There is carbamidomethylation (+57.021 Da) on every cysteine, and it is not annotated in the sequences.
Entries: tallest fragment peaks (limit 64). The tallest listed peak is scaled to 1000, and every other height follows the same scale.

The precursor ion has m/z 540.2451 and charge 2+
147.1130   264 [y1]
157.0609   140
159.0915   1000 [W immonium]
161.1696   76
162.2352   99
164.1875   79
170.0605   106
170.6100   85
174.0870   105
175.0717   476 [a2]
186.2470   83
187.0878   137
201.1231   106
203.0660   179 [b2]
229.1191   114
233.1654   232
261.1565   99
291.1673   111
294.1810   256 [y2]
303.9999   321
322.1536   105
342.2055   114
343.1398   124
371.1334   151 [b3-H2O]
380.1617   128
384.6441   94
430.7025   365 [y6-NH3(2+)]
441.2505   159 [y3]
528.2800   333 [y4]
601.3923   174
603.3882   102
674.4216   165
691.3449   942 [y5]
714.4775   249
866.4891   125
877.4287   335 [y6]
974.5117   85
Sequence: DSWYSFFK
Probability: 0.99
Modified residues: none
Share of listed intensity explained: 57%
Bonds covered: 6 of 7
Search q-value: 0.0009
Taxon: Bos taurus
Peptide ends: one end was not made by the enzyme

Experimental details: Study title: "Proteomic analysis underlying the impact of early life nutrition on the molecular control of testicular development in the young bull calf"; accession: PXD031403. In terms of species, the sample is from Bos taurus. Sample conditions: material: testes parenchyma. Enzymatic digestion was performed using trypsin. The fragmentation method was HCD, and the measurements were made on Q Exactive.